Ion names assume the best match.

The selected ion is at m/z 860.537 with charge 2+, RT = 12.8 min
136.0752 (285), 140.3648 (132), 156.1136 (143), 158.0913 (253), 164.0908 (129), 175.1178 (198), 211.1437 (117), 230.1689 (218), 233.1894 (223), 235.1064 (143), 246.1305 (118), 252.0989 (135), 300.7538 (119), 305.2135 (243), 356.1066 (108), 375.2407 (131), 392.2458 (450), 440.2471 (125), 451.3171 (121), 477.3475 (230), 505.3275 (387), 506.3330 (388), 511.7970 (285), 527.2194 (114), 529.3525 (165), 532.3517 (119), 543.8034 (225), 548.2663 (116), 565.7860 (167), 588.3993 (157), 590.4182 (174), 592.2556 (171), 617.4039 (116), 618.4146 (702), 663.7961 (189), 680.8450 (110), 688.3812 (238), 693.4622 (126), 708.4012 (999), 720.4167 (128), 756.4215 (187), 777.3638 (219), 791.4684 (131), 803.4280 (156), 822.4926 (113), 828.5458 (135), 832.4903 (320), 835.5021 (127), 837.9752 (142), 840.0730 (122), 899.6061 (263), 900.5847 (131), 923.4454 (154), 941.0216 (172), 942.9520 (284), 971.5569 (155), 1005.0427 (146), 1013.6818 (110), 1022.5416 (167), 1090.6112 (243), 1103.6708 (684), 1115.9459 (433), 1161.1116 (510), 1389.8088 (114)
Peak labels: 708.4012 = y3 | 618.4146 = b3 | 392.2458 = b1 | 505.3275 = b2 | 305.2135 = intact tag | 590.4182 = a3 | 828.5458 = b5 | 451.3171 = y1
Plausible peptides:
1) [TMTpro]-SIIPLALPC[Carbamidomethyl]K[TMTpro] - very strong
Modifications: a TMTpro tag on the N-terminus, carbamidomethylation on C9 and a TMTpro tag on K10
Formula: C67[13C]14H140N14[15N]4O19S
Monoisotopic mass: 1719.0614 Da
Explained intensity: 23%
Backbone bonds with an ion: 6 of 9
Species: Homo sapiens
Neutral mass: 1719.059 Da

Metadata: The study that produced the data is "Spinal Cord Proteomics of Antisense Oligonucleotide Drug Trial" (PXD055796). organism=Homo sapiens. Conditions of this sample: run type: fraction series; material: spinal cord tissue; extract: high-pH reversed-phase peptide fraction; fraction: 49. Peptides were generated by digestion with trypsin. Instrument: Orbitrap Astral (fragmentation by HCD).